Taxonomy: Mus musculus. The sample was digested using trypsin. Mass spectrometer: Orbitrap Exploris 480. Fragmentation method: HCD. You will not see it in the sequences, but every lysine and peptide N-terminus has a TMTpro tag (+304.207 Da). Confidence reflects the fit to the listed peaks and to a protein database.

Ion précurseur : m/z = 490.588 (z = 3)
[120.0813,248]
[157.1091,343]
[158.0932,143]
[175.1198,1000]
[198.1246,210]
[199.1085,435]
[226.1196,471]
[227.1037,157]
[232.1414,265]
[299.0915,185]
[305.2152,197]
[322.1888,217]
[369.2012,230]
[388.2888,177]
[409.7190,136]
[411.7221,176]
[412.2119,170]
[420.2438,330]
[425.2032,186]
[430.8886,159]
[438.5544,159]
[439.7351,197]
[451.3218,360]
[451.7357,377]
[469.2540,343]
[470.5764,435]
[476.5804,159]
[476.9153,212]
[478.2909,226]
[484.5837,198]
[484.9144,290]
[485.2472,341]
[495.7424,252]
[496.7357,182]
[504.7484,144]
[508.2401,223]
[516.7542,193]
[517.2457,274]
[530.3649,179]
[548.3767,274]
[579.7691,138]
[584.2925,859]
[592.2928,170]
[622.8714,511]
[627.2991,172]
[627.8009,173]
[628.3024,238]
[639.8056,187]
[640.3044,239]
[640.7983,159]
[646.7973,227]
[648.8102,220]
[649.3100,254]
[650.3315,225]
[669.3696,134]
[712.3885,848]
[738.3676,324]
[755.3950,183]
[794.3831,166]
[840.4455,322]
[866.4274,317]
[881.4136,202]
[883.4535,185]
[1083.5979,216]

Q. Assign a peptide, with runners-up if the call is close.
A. DGDREDRFR
Estimated probability: 95%

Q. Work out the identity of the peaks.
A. 120.0813 [immonium F], 157.1091 [y1-H2O], 158.0932 [y1-NH3], 175.1198 [y1], 305.2152 [whole tag], 322.1888 [y2], 420.2438 [b1], 439.7351 [y6++], 478.2909 [y3], 484.5837 [precursor-H2O+++], 484.9144 [precursor-NH3+++], 485.2472 [precursor-NH3+++ isotope], 496.7357 [b6++], 516.7542 [y8-H2O++], 517.2457 [y8-NH3++], 592.2928 [b3], 639.8056 [b8-NH3++], 640.3044 [b8-NH3++ isotope]

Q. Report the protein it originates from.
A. Eukaryotic translation initiation factor 3 subunit A (Eif3a, P23116), residues 1193 to 1201.

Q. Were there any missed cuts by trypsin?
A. Yes: after R4 and R7 (2 in all).

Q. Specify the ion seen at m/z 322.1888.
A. For m/z 322.1888, the assignment is y2: the last 2 residues (FR), charge 1+.

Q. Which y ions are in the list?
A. y1, y2, y3 and y6.